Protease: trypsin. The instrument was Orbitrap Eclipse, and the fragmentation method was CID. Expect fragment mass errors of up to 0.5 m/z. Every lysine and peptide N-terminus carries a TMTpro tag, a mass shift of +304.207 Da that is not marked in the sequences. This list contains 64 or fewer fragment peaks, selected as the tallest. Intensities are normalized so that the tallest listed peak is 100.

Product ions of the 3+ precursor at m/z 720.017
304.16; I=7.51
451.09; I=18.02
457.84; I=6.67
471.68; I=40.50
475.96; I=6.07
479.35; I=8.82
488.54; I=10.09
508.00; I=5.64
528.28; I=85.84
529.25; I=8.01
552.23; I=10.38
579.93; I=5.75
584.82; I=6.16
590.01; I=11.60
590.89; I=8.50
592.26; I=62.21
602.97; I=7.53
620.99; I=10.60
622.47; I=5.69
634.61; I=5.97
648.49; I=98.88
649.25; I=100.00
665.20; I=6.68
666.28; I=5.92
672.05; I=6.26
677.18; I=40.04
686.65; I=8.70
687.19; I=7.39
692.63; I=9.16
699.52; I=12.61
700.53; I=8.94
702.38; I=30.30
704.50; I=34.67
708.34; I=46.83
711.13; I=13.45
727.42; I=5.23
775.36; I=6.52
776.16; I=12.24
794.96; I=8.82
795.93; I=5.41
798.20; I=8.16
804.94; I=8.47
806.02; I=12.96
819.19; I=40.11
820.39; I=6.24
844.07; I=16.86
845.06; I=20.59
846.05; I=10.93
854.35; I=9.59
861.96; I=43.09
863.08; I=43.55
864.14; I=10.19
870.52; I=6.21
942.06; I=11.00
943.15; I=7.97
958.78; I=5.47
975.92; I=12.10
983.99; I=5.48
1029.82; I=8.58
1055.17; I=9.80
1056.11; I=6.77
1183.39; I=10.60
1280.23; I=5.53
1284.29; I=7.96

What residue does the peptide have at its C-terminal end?
Arginine (R).

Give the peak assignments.
y2 at 304.16, y4 at 475.96, y5 at 590.01, y7 at 804.94, y9 2+ at 488.54, y10 2+ at 552.23, b4 at 794.96, b5 at 942.06, b5 2+ at 471.68, b6 at 1055.17, b6 2+ at 528.28, b7 at 1183.39, b7 2+ at 592.26, b8 2+ at 649.25, b9 2+ at 677.18, b13 2+ at 870.52, y6-NH3 at 687.19, b4 M+1 at 795.93, b5 M+1 at 943.15, b6 M+1 at 1056.11

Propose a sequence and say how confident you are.
DVM(+15.99)EFLQIGTNNGDER [99%]

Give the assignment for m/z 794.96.
m/z 794.96 is labelled b4, which refers to the first 4 residues (DVME), charge 1+.

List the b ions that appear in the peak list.
b4, b5, b6, b7, b8, b9 and b13.

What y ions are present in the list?
y2, y4, y5, y7, y9 and y10.